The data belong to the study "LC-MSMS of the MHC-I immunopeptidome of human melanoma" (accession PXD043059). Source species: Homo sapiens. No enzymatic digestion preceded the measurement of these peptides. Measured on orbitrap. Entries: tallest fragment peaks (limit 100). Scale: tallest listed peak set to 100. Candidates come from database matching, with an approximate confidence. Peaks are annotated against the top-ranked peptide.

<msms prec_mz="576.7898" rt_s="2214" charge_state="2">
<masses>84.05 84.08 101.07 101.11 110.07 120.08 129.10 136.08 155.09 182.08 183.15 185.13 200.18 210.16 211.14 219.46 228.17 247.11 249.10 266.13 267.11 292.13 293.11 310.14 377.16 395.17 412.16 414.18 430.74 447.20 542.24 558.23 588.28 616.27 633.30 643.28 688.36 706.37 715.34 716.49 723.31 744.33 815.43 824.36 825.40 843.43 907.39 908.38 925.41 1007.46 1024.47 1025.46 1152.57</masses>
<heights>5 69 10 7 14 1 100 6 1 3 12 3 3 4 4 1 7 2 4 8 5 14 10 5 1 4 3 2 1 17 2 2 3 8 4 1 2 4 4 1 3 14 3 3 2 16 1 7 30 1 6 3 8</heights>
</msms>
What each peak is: 182.08 y_1, 310.14 y_2, 447.20 y_3, 723.31 y_5, 824.36 y_6, 925.41 y_7, 1024.47 y_8, 228.17 b_2, 706.37 b_6, 843.43 b_7, 292.13 y_2-H2O, 293.11 y_2-NH3, 558.23 y_4-H2O, 907.39 y_7-H2O, 908.38 y_7-NH3, 1007.46 y_8-NH3, 210.16 b_2-H2O, 211.14 b_2-NH3, 101.11 a_1, 200.18 a_2, 1152.57 precursor, 377.16 int. EHQ-H2O, 395.17 int. EHQ, 542.24 int. FEHQ, 84.05 immonium E-H2O, 84.08 immonium K-NH3, 101.07 immonium Q, 110.07 immonium H, 120.08 immonium F, 136.08 immonium Y
Sequence: KVTTFEHQY (99%)
Modifications: none
Theoretical neutral mass: 1151.5611 Da
Mass error: +3.4 ppm
Explained intensity: 59%
Bonds covered: 7 of 8
Protein match: Guanine nucleotide-binding protein subunit alpha-11 (GNA11, P29992)
Location: 120-128
Taxon: Homo sapiens
Observed mass: 1151.565 Da
Order not shown by the fragments: F5-E6